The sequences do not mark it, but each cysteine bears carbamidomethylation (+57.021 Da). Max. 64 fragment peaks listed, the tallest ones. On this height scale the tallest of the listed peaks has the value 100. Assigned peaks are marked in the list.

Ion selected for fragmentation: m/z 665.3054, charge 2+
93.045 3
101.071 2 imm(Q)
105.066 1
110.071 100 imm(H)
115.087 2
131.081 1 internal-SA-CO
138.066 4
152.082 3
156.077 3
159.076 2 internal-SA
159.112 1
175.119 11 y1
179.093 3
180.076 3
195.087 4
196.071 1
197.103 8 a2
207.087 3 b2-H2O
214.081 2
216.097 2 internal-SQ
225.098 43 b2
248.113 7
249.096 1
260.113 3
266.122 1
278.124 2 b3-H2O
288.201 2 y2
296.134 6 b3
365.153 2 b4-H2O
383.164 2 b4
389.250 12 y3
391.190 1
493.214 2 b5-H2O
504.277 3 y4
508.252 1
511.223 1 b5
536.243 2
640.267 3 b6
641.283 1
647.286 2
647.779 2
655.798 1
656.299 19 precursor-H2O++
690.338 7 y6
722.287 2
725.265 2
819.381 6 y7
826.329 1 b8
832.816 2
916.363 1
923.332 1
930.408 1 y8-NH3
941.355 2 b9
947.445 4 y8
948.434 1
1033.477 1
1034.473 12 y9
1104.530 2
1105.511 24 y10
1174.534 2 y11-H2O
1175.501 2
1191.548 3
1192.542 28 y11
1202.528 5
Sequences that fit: {"HSASQEGQ(+0.98)DTIR": 0.98}
Mods: deamidation on Q8
Precursor error: +0.4 ppm
Matched intensity: 81%
Source protein: Filaggrin (FLG, P20930)
Species: Homo sapiens
Precursor neutral mass: 1328.596 Da

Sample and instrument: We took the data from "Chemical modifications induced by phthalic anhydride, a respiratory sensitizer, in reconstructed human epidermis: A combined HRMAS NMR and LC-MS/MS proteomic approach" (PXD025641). The sample under study is from Homo sapiens. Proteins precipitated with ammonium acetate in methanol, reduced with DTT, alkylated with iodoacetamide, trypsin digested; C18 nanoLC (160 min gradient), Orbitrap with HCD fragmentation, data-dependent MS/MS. Recorded for this sample: material: reconstructed human epidermis; treatment: phthalic anhydride (13C). The protease here was trypsin. Run on Q Exactive HF.